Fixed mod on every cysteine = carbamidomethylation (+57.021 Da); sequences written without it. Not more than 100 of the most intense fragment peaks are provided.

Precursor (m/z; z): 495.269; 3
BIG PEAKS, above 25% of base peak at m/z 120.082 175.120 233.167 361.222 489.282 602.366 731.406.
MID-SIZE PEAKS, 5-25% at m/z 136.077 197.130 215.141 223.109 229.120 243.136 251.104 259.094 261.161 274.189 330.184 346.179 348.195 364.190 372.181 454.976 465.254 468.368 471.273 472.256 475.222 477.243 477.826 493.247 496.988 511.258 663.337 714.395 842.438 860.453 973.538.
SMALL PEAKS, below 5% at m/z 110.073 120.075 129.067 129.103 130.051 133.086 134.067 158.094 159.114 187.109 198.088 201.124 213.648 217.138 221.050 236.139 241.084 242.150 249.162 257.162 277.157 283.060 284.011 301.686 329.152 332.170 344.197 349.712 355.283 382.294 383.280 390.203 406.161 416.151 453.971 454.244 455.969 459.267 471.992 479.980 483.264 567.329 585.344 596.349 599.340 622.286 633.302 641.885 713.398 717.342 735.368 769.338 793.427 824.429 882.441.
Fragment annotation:
120.082	F immonium
136.077	Y immonium
158.094	y1-NH3
159.114	int SV-CO
175.120	y1
187.109	int SV
201.124	int LS
215.141	int LE-CO
223.109	int SY-CO
233.167	a2
236.139	y4-H2O++
241.084	int EE-H2O
242.150	int IQ
243.136	int LE
249.162	int YL-CO
251.104	int SY
257.162	y2-NH3
259.094	int EE
261.161	b2
274.189	y2
277.157	int YL
301.686	y5++
330.184	b3-H2O
344.197	y3-NH3
346.179	int LSY-H2O
348.195	b3
361.222	y3
364.190	int LSY
372.181	int LEE
471.273	y4-H2O
472.256	y4-NH3
483.264	a4
489.282	y4
493.247	b4-H2O
511.258	b4
585.344	y5-NH3
602.366	y5
713.398	y6-H2O
731.406	y6
842.438	y7-H2O
860.453	y7
973.538	y8
ID: FLSYLEEIQSVR - near certain, 99%
Elemental formula: C68H106N16O21; Calculated mass: 1482.7718 Da; Cleavages seen: 10 of 11; Precursor neutral mass: 1482.785 Da; Residues whose order the peaks leave open: F1-L2

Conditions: Organism of origin: Homo sapiens. The fragments were produced by HCD.